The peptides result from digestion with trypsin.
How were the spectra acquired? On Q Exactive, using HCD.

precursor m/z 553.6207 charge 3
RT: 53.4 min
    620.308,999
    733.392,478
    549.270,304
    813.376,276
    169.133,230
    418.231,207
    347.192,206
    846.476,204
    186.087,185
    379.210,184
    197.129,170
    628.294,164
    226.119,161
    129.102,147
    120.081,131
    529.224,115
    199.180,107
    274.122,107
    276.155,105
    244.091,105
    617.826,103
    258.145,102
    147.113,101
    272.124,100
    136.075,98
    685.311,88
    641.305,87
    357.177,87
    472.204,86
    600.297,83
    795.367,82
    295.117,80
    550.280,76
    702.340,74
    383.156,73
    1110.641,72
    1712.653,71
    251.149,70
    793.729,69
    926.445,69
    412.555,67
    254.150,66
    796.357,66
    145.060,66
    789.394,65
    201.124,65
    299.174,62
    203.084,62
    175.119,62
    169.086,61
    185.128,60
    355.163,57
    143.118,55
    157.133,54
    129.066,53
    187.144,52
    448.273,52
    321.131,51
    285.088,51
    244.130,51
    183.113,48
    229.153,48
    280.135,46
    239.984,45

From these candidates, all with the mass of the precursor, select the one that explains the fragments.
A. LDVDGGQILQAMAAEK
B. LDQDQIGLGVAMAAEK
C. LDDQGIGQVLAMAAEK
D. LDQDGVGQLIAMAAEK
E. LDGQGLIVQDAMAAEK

D = LDQDGVGQLIAMAAEK. Matched b and y ions: 7 for A, 8 for B, 10 for C, 14 for D and 6 for E.

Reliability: 99%
Fragment assignments: 147.113 is y1 +K | 276.155 is y2 +E | 347.192 is y3 +A | 418.231 is y4 +A | 549.270 is y5 +M | 620.308 is y6 +A | 733.392 is y7 +I | 846.476 is y8 +L | 357.177 is b3 +LDQ | 472.204 is b4 +D | 529.224 is b5 +G | 628.294 is b6 +V | 685.311 is b7 +G | 813.376 is b8 +Q | 129.102 is y1-H2O | 258.145 is y2-H2O | 795.367 is b8-H2O | 201.124 is a2 | 600.297 is a6 | 157.133 is internal IA-CO | 185.128 is internal IA | 186.087 is internal GQ | 203.084 is internal AM | 244.091 is internal DQ | 272.124 is internal DGV | 274.122 is internal AMA | 299.174 is internal GQL